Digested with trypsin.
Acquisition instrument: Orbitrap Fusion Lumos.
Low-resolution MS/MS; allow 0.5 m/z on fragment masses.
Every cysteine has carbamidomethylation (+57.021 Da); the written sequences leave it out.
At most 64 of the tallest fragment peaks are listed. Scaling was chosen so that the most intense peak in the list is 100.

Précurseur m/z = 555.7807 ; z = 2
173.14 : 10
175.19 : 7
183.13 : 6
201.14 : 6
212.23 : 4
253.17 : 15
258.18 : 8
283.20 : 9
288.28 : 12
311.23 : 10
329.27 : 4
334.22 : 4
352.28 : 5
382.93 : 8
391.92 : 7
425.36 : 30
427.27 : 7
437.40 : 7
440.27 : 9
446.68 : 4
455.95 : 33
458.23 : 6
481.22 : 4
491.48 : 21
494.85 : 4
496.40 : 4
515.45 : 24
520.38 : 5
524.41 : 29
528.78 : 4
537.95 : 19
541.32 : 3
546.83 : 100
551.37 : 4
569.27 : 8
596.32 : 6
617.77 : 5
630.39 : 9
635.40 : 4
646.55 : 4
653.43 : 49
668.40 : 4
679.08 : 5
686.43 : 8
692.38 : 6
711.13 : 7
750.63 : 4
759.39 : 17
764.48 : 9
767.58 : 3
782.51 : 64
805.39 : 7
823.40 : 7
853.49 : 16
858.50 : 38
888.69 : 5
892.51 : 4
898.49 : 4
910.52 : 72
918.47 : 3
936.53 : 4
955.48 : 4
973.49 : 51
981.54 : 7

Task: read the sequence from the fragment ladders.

For the precursor at m/z 555.7807 in charge state 2+, the neutral mass is 1109.547 Da.

y ladder (C-terminus first), start = water + proton (19.018):
y1 175.19: +156.17 = R
y2 288.28: +113.09 = L/I
y3 425.36: +137.08 = H
y4 524.41: +99.05 = V
y5 653.43: +129.02 = E
y6 782.51: +129.08 = E
y7 853.49: +70.98 = A
y8 910.52: +57.03 = G
y9 981.54: +71.02 = A
Delta (MH+ - last y): 129.01 = E

From the N-terminus, the b series, with one proton (1.007) as its origin:
b2 201.14: +200.13 = a gap that may be A + E, or L/I + S, or T + V (this step gives no order)
b3 258.18: +57.04 = G
b4 329.27: +71.09 = A
b5 458.23: +128.96 = E
b7 686.43: +228.20 = a gap that may be D + L/I, or E + V, or M + P, or N + N (this step gives no order)
b8 823.40: +136.97 = H
b9 936.53: +113.13 = L/I
MH+ minus water minus the last b ion: 156.01 = R

With a calculated mass of 1109.547 Da, EAGAEEVHLR is the matched peptide. Telling L from I takes more than these masses.

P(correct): 99%
Annotated peaks: 173.14 a2, 175.19 y1, 183.13 b2-18, 201.14 b2, 258.18 b3, 288.28 y2, 311.23 b4-18, 329.27 b4, 391.92 y6^2, 425.36 y3, 427.27 y7^2, 440.27 b5-18, 455.95 y8^2, 458.23 b5, 491.48 y9^2, 524.41 y4, 546.83 precursor-18^2, 569.27 b6-18, 635.40 y5-18, 653.43 y5, 668.40 b7-18, 686.43 b7, 764.48 y6-18, 782.51 y6, 805.39 b8-18, 823.40 b8, 853.49 y7, 892.51 y8-18, 910.52 y8, 918.47 b9-18, 936.53 b9, 981.54 y9